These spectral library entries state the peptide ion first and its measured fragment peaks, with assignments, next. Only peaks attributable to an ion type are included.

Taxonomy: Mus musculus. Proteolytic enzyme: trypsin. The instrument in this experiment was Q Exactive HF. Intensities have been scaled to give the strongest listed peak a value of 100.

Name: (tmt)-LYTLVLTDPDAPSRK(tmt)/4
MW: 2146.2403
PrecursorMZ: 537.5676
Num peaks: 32
136.08 5 Imm-Y
185.09 5 int PS
213.09 13 int DP
230.17 41 whole tag
284.12 5 int PDA
315.26 8 a1
343.25 30 b1
350.22 9 y4-NH3 2+
358.73 8 y4 2+
376.28 20 y1
385.74 6 y5-NH3 2+
394.25 100 y5 2+
451.77 7 y6 2+
478.32 2 a2
491.78 5 y7-NH3 2+
500.29 73 y7 2+
506.32 24 b2
557.81 2 y8 2+
579.37 8 a3
589.35 24 b3-H2O
602.38 5 y3-NH3
607.37 57 b3
608.33 4 y9 2+
664.87 5 y10 2+
692.45 12 a4
699.44 10 y4-NH3
702.44 12 b4-H2O
716.46 2 y4
720.45 38 b4
787.50 2 y5
791.52 2 a5
819.52 12 b5
Probability: 99%